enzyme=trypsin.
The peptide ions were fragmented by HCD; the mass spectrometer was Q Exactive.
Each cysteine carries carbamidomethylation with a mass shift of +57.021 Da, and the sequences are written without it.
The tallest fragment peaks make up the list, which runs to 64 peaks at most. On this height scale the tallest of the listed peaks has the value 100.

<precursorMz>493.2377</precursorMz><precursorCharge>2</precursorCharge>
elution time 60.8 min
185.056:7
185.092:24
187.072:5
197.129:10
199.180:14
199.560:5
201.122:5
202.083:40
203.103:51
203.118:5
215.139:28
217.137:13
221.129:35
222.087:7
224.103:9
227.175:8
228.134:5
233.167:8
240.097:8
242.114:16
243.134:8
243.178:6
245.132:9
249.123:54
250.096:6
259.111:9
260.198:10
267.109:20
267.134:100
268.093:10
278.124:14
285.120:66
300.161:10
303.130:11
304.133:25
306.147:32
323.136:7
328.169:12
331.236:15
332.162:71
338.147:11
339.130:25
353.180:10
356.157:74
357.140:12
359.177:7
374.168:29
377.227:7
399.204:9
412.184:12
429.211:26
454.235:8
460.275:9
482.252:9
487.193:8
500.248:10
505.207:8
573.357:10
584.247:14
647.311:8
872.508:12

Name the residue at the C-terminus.
The residue is phenylalanine (F).

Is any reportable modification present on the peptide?
No modification to report.

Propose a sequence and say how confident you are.
NSTAMLTTF [0.98]

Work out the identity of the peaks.
b2-NH3 185.056, b2 202.083, y2-H2O 249.123, y2 267.134, b3-H2O 285.120, b3 303.130, TAM internal 304.133, b4-H2O 356.157, b4-NH3 357.140, b4 374.168, b5-H2O 487.193, b5 505.207

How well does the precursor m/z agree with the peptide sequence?
Using the theoretical m/z of 493.2366, one obtains an error of +2.2 ppm.

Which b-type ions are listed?
b2, b3, b4 and b5.

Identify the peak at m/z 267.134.
The identity of the m/z 267.134 peak is y2: the last 2 residues (TF), charge 1+.